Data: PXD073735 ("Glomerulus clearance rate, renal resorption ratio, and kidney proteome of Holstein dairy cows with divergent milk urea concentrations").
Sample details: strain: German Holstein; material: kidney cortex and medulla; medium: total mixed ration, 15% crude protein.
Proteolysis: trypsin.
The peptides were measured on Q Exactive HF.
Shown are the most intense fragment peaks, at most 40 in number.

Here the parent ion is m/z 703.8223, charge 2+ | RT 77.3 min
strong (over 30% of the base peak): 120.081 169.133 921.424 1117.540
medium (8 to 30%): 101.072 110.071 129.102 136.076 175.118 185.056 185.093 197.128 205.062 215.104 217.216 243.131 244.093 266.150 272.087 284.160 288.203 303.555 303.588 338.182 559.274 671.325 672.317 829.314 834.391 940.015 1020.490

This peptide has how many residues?
Peptide length = 11 residues.

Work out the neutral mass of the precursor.
1405.630 Da, from (m/z − 1.00728) × 2.

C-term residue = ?
Arginine, written R.

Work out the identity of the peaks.
120.081 → immonium F
136.076 → immonium Y
169.133 → internal PV-CO
175.118 → y1+
185.056 → b2-H2O+
185.093 → internal SP
197.128 → internal PV
266.150 → internal SPV-H2O
272.087 → b3-H2O+
284.160 → internal SPV
338.182 → y2+
559.274 → y8++
671.325 → y4+
834.391 → y5+
921.424 → y6+
1020.490 → y7+
1117.540 → y8+

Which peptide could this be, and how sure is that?
DSSPVSYFWYR (prob. 99%)

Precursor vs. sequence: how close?
Taking 703.8224 as the calculated m/z, the error equals -0.2 ppm.

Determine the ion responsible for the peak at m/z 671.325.
The peak at m/z 671.325 comes from y4+, that is, the last 4 residues (FWYR), charge 1+.